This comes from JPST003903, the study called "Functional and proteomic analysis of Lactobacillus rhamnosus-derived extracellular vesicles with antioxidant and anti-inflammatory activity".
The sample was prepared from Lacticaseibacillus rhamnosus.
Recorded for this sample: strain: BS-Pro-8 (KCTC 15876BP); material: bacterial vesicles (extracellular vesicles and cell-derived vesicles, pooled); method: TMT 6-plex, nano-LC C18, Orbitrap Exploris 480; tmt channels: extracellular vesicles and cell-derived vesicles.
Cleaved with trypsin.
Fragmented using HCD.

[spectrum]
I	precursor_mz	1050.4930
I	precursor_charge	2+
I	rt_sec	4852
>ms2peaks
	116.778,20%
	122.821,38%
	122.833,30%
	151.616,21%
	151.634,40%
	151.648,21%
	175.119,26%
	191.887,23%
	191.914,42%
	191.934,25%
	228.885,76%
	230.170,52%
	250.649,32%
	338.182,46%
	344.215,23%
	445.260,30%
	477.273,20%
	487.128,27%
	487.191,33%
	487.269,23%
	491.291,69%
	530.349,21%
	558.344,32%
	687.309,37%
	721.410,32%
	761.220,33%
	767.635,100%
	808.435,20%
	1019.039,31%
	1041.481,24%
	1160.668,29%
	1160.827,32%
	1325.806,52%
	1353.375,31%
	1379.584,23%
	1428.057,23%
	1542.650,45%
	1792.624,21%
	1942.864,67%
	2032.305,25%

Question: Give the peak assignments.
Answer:
175.119 → y1 +R
338.182 → y2 +Y
687.309 → y5 +GYE
1379.584 → y11
1542.650 → y12 +Y
344.215 → b1 +[+229.1629]-N
445.260 → b2 +T
558.344 → b3 +L
721.410 → b4 +Y
808.435 → b5 +S
530.349 → a3
230.170 → tag ion

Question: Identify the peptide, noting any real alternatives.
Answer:
- [+229.1629]-NTLYSGQQYEGYEYR	firm